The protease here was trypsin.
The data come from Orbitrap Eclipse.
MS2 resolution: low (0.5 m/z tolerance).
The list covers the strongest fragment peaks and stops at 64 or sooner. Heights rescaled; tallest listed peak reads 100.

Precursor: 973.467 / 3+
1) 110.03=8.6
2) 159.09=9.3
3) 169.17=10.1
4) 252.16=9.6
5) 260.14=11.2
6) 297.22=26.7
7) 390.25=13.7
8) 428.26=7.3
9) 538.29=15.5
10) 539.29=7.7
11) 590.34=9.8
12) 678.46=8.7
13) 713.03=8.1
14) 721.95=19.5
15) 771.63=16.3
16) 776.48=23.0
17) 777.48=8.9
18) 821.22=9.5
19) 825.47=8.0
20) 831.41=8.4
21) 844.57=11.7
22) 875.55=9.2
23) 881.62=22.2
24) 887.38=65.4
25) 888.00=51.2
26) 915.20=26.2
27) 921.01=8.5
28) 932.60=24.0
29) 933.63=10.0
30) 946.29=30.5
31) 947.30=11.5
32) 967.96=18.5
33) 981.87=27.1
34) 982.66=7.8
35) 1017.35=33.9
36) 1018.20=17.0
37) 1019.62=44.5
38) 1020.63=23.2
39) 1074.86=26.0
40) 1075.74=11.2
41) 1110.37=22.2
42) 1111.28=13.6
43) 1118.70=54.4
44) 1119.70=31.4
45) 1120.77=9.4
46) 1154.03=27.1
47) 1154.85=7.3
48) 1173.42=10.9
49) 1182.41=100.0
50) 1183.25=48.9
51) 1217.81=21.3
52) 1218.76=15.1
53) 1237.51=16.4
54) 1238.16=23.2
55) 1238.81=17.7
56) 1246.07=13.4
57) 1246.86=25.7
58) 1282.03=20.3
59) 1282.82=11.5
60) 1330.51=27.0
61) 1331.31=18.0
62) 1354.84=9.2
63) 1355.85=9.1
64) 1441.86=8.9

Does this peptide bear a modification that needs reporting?
No, nothing to report.

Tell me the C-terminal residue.
It is arginine (R).

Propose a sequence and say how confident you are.
TGTPAQGSADAAGFSSASHVVSGVSVAEGGTR, probability 99%

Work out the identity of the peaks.
110.03 immonium H, 159.09 b2, 260.14 b3, 390.25 y4, 428.26 b5, 538.29 b6-H2O, 590.34 y6, 776.48 y8, 777.48 y8 iso1, 831.41 y27+++, 875.55 y9, 887.38 y29+++, 921.01 y30+++, 932.60 y10, 933.63 y10 iso1, 946.29 y20++, 967.96 parent-H2O+++, 981.87 y21++, 1017.35 y22++, 1019.62 y11, 1020.63 y11 iso1, 1074.86 y23++, 1110.37 y24++, 1118.70 y12, 1119.70 y12 iso1, 1154.03 y25++, 1182.41 y26++, 1217.81 y13, 1218.76 y13 iso1, 1246.07 y27++, 1282.03 y28++, 1330.51 y29++, 1354.84 y14, 1355.85 y14 iso1, 1441.86 y15